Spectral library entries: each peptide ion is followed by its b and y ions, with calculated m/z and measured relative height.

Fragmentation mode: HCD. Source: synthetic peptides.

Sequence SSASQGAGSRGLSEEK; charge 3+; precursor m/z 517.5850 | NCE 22
147.113 <1> y1
175.071 <22> b2
246.108 <4> b3
276.155 <4> y2
333.140 <5> b4
445.210 <1> b10(2+)
461.199 <4> b5
481.749 <6> y9(2+)
492.230 <1> y4
517.267 <13> y10(2+)
530.263 <1> b12(2+)
545.778 <36> y11(2+)
589.258 <1> b7
609.807 <25> y12(2+)
638.300 <2> b14(2+)
653.323 <71> y13(2+)
662.336 <1> y6
688.842 <100> y14(2+)
702.821 <1> b15(2+)
732.358 <10> y15(2+)

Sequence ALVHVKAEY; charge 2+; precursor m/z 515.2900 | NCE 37
182.081 <66> y1
185.128 <96> b2
284.197 <4> b3
311.124 <4> y2
324.713 <1> b6(2+)
360.232 <2> b7(2+)
373.695 <100> y6(2+)
382.161 <5> y3
421.256 <50> b4
423.229 <22> y7(2+)
424.753 <3> b8(2+)
479.771 <4> y8(2+)
510.256 <66> y4
520.324 <28> b5
609.324 <34> y5
648.419 <6> b6
719.456 <7> b7
746.383 <34> y6
845.452 <8> y7
848.499 <4> b8
958.536 <1> y8

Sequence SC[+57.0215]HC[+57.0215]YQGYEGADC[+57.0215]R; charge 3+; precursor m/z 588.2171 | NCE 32
175.119 <8> y1
225.592 <2> y3(2+)
248.070 <2> b2
335.150 <63> y2
354.142 <2> y6(2+)
385.129 <5> b3
418.644 <4> b6(2+)
435.674 <2> y7(2+)
447.155 <4> b7(2+)
450.177 <17> y3
521.214 <11> y4
528.214 <4> y9(2+)
528.687 <3> b8(2+)
545.159 <7> b4
578.235 <100> y5
707.278 <63> y6
836.281 <12> b6
870.341 <8> y7
893.303 <25> b7
927.362 <19> y8
1056.366 <4> b8

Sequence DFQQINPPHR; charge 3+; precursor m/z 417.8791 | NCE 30
175.119 <24> y1
205.119 <3> y3(2+)
253.645 <38> y4(2+)
263.103 <13> b2
310.667 <4> y5(2+)
312.178 <6> y2
391.161 <7> b3
409.231 <42> y3
506.283 <100> y4
519.220 <5> b4
620.326 <37> y5
632.304 <4> b5
733.410 <17> y6

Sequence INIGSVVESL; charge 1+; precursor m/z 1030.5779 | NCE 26
132.102 <2> y1
219.134 <5> y2
228.134 <34> b2
341.218 <12> b3
348.177 <10> y3
398.240 <15> b4
447.245 <13> y4
485.272 <25> b5
546.313 <12> y5
584.340 <100> b6
633.345 <11> y6
683.409 <85> b7
690.367 <20> y7
803.451 <41> y8
812.451 <71> b8
899.483 <34> b9
917.494 <8> y9

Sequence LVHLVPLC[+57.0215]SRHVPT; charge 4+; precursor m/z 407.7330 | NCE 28
120.066 <3> y1
175.613 <1> b3(2+)
213.160 <2> b2
217.118 <100> y2
232.155 <1> b4(2+)
281.689 <1> b5(2+)
316.187 <3> y3
330.216 <2> b6(2+)
350.219 <68> b3
356.187 <6> y9(3+)
428.708 <1> y7(2+)
438.248 <1> b11(3+)
453.246 <1> y4
463.303 <24> b4
472.591 <2> y12(3+)
485.250 <5> y8(2+)
505.614 <4> y13(3+)
510.289 <2> b9(2+)
533.777 <26> y9(2+)
562.371 <7> b5
583.311 <3> y10(2+)
588.340 <2> b10(2+)
639.853 <1> y11(2+)
656.869 <3> b11(2+)
696.379 <5> y6
708.382 <1> y12(2+)
856.409 <11> y7
969.493 <3> y8
1066.546 <1> y9

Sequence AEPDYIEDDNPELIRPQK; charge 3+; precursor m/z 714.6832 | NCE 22
147.113 <1> y1
201.087 <37> b2
298.140 <1> b3
372.224 <1> y3
377.750 <1> y6(2+)
413.167 <1> b4
490.798 <3> y8(2+)
528.325 <3> y4
547.819 <2> y9(2+)
576.230 <4> b5
605.333 <3> y10(2+)
641.409 <1> y5
662.846 <7> y11(2+)
689.314 <3> b6
727.368 <27> y12(2+)
754.493 <1> y6
783.910 <22> y13(2+)
865.441 <20> y14(2+)
883.536 <1> y7
922.955 <11> y15(2+)
971.481 <100> y16(2+)
980.589 <1> y8
1094.632 <1> y9
1453.728 <1> y12

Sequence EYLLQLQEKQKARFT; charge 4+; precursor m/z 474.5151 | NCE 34
120.066 <7> y1
267.134 <2> y2
293.113 <10> b2
311.687 <2> y5(2+)
375.716 <2> y6(2+)
379.212 <1> y9(3+)
406.197 <6> b3
416.907 <5> y10(3+)
423.235 <10> y3
439.764 <18> y7(2+)
459.593 <6> y11(3+)
491.608 <1> b12(3+)
494.272 <29> y4
497.288 <22> y12(3+)
504.285 <19> y8(2+)
534.982 <3> y13(3+)
568.315 <28> y9(2+)
622.367 <27> y5
624.857 <100> y10(2+)
647.340 <1> b5
688.886 <47> y11(2+)
736.909 <3> b12(2+)
745.428 <21> y12(2+)
750.426 <22> y6
801.970 <1> y13(2+)
878.521 <11> y7
1007.563 <12> y8
1135.622 <6> y9
1248.706 <1> y10

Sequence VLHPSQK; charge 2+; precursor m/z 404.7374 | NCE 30
147.113 <13> y1
213.160 <9> b2
275.171 <7> y2
298.661 <65> y5(2+)
350.219 <43> b3
355.203 <12> y6(2+)
362.203 <19> y3
459.256 <100> y4
534.303 <3> b5
596.315 <25> y5
662.362 <1> b6
709.399 <7> y6

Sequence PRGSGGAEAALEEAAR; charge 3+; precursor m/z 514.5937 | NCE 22
175.119 <7> y1
246.156 <8> y2
288.143 <3> y5(2+)
292.151 <6> b7(2+)
317.193 <14> y3
344.685 <29> y6(2+)
356.672 <32> b8(2+)
380.203 <10> y7(2+)
392.191 <89> b9(2+)
415.722 <9> y8(2+)
427.709 <100> b10(2+)
446.236 <37> y4
484.251 <42> b11(2+)
512.258 <3> b6
548.773 <26> b12(2+)
575.278 <92> y5
583.295 <11> b7
613.294 <15> b13(2+)
648.813 <8> b14(2+)
684.331 <3> b15(2+)
688.362 <56> y6
712.337 <21> b8
722.861 <5> y15(2+)
759.400 <27> y7
783.374 <18> b9
830.437 <8> y8
854.411 <27> b10
967.496 <3> b11

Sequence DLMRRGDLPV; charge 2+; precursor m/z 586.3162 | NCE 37
118.086 <2> y1
215.139 <55> y2
229.118 <5> b2
328.223 <2> y3
336.684 <3> b5(2+)
365.195 <29> b6(2+)
422.708 <100> b7(2+)
472.261 <1> y8(2+)
516.260 <1> b4
527.777 <3> b9(2+)
528.803 <27> y9(2+)
656.373 <2> y6
672.361 <1> b5
729.382 <2> b6
844.409 <2> b7